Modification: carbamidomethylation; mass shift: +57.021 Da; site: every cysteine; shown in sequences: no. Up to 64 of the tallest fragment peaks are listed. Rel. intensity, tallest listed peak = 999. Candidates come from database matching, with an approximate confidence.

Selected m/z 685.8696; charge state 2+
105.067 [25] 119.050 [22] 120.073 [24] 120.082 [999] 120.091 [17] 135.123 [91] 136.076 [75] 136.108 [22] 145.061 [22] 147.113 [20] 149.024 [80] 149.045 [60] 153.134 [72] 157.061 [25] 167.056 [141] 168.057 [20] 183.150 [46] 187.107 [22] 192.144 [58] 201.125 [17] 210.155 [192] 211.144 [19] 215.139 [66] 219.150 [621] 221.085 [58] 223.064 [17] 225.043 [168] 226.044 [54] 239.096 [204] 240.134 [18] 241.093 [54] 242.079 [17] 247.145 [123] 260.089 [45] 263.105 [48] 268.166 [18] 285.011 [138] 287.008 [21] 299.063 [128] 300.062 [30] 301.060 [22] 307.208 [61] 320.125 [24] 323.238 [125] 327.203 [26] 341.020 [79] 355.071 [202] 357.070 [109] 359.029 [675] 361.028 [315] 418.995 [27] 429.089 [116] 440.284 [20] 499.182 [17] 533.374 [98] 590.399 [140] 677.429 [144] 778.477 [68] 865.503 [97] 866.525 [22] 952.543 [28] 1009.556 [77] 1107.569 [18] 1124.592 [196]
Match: VFDGSSTSGPLLGK[+6.0201] [99%]
Chemical formula: C54[13C]6H97N15O21
Calculated monoisotopic mass: 1369.7185 Da
Precursor mass error: +4.5 ppm
Intensity explained: 52%
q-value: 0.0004
Protein: CUB and zona pellucida-like domain-containing protein 1 (Cuzd1, P70412)
Residues: 92-105
Organism: Mus musculus
Observed mass: 1369.725 Da
Stretches of unproven order: V1-F2, P10-L11
Matched peaks: 153.134: y1, 210.155: y2, 323.238: y3, 533.374: y5, 590.399: y6, 677.429: y7, 778.477: y8, 865.503: y9, 952.543: y10, 1009.556: y11, 1124.592: y12, 247.145: b2, 135.123: y1-H2O, 136.108: y1-NH3, 192.144: y2-H2O, 1107.569: y12-NH3, 219.150: a2, 145.061: int. GS, 183.150: int. PL-CO, 211.144: int. PL, 242.079: int. DGS-H2O, 260.089: int. DGS, 263.105: int. FD, 268.166: int. GPL, 320.125: int. FDG, 120.082: Imm-F

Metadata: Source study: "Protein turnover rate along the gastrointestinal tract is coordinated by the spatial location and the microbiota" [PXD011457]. The sample derives from Mus musculus. The study measures protein turnover and expression of intestinal epithelial cell proteins in mice by in vivo stable isotope labelling over time. Five intestinal segments are compared, and germ-free mice are compared with conventionally raised mice. Epithelial cells were lysed in boiling SDS buffer, digested with LysC by FASP and fractionated by SAX into pH fractions. Mucus samples were prepared by FASP with guanidinium chloride. Analysis was by nanoLC-MS/MS on a Q Exactive. Frag. method: HCD.